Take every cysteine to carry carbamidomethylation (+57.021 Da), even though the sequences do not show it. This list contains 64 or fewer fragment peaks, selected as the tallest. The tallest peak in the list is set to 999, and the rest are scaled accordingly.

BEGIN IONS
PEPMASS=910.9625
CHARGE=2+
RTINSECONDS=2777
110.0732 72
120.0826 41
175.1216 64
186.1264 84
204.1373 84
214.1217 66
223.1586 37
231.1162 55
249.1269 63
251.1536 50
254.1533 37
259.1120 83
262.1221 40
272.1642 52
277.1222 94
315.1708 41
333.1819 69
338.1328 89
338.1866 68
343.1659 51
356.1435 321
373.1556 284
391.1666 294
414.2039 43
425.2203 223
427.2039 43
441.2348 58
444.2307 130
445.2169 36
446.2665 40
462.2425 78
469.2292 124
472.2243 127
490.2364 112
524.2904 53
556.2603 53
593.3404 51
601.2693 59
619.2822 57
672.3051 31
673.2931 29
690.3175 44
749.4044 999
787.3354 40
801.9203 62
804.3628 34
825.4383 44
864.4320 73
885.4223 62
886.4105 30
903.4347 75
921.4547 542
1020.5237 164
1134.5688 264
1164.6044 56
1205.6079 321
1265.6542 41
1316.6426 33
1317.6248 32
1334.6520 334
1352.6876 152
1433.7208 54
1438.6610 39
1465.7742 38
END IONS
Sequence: MSHISTGGGASLEFIEGK (0.99)
Chemical formula: C78H125N21O27S; Theoretical neutral mass: 1819.8774 Da; Error: +18.1 ppm; From protein: Phosphoglycerate kinase (pgk, A0A1D2KJJ8); Neutral mass: 1819.910 Da; Stretches of unproven order: M1-S2, G7-E13, G17-K18
Interpreted peaks: immonium H = 110.0732 | immonium F = 120.0826 | y2-18 = 186.1264 | y2 = 204.1373 | internal ASL-18 = 254.1533 | internal ASL = 272.1642 | y3-18 = 315.1708 | y3 = 333.1819 | b3-18 = 338.1328 | internal SHI = 338.1866 | b3 = 356.1435 | internal SHIS = 425.2203 | a4 = 441.2348 | y4 = 446.2665 | b4 = 469.2292 | b5 = 556.2603 | y5 = 593.3404 | y16(2+) = 801.9203 | y12 = 1164.6044 | y13 = 1265.6542 | y14 = 1352.6876 | y15 = 1465.7742

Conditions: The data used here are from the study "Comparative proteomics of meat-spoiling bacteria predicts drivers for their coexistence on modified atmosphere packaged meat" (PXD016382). Sample conditions: material: bacterial cells; medium: meat simulation medium; time: exponential growth phase. Proteolysis: trypsin. Acquisition details: instrument Q Exactive HF-X, fragmentation HCD.